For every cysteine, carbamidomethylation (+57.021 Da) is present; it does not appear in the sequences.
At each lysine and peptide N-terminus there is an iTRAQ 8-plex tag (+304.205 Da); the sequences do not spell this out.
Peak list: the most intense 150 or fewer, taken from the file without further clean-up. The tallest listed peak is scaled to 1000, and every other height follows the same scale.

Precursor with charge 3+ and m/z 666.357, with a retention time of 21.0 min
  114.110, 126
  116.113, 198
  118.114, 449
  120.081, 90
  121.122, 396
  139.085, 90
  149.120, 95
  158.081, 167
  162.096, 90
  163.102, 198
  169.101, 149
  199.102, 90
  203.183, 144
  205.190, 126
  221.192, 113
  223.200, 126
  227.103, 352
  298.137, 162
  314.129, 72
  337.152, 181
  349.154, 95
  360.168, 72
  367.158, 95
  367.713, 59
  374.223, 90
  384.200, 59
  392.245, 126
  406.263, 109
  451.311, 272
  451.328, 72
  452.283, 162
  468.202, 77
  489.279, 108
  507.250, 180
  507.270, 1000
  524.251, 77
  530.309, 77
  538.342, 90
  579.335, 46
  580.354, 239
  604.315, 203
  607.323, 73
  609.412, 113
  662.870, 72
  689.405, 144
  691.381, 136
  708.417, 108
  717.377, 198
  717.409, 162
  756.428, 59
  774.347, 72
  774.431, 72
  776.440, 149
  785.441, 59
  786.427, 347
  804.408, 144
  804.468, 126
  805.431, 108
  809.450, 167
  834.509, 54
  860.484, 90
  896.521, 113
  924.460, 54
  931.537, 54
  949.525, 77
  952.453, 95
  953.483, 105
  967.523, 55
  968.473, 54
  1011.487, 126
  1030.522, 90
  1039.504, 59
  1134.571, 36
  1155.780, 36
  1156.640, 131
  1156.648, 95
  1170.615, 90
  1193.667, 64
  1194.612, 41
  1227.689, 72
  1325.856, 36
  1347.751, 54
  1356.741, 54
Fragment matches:
* 114.110 = reporter ion
* 116.113 = reporter ion
* 118.114 = reporter ion
* 121.122 = reporter ion
* 298.137 = internal PEA
* 314.129 = internal SPE
* 392.245 = b1
* 451.311 = y1
* 507.270 = b2
* 580.354 = y2
* 604.315 = b3
* 689.405 = a4
* 691.381 = y3-NH3
* 708.417 = y3
* 717.409 = b4
* 786.427 = b5-H2O
* 809.450 = y4
* 949.525 = y6-H2O
* 967.523 = y6
* 1030.522 = b7
Top hit: SDPLSPEASTQEK - confident, 99%
Share of listed intensity explained: 42%
Backbone bonds with an ion: 9 of 12
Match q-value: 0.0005
Species: Felis catus
Stretches of unproven order: S5-E7, A8-S9

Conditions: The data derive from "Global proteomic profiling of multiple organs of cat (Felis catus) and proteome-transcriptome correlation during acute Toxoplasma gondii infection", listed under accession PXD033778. The origin of the sample is Felis catus. Tissue lysed in urea/thiourea, trypsin digestion, 8-plex iTRAQ labelling, SCX into 20 fractions, nanoLC on C18, TripleTOF 5600 data-dependent acquisition. Sample conditions: time: 7 days post-infection. The proteins were cleaved with trypsin. Data acquired on TripleTOF 5600.